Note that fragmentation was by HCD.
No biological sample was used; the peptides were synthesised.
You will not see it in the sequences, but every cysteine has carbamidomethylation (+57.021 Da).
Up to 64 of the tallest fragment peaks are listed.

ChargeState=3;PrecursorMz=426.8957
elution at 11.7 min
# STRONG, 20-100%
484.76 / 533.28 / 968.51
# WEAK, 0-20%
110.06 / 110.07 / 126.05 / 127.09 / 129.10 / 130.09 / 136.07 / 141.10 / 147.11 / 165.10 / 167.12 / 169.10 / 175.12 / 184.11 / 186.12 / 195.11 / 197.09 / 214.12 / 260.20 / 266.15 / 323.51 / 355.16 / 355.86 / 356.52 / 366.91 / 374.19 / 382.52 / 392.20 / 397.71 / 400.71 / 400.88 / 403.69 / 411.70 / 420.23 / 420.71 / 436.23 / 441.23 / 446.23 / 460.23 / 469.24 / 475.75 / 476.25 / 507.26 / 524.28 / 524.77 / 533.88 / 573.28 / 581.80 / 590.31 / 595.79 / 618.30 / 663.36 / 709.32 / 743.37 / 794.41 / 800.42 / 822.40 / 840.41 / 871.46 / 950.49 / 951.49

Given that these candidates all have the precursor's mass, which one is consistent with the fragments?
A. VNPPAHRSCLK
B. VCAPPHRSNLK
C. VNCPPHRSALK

Option: A; peptide: VNPPAHRSCLK. Matches (b and y ions) = 14 for A, 3 for B and 5 for C.

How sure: almost certain
Peak labels: 110.07 is imm(H), 129.10 is y1-H2O, 130.09 is y1-NH3, 141.10 is int. PA-CO, 147.11 is y1, 167.12 is int. PP-CO, 169.10 is int. PA, 186.12 is a2, 195.11 is int. PP, 197.09 is b2-NH3, 214.12 is b2, 260.20 is y2, 266.15 is int. PPA, 323.51 is y8(3+), 355.86 is y9(3+), 392.20 is y6-NH3(2+), 400.71 is y6(2+), 420.23 is y3, 436.23 is y7(2+), 475.75 is y8-H2O(2+), 476.25 is y8-NH3(2+), 484.76 is y8(2+), 507.26 is y4, 524.28 is y9-H2O(2+), 524.77 is y9-NH3(2+), 533.28 is y9(2+), 581.80 is y10-NH3(2+), 590.31 is y10(2+), 663.36 is y5, 709.32 is int. PAHRSC, 800.42 is y6, 871.46 is y7, 950.49 is y8-H2O, 951.49 is y8-NH3, 968.51 is y8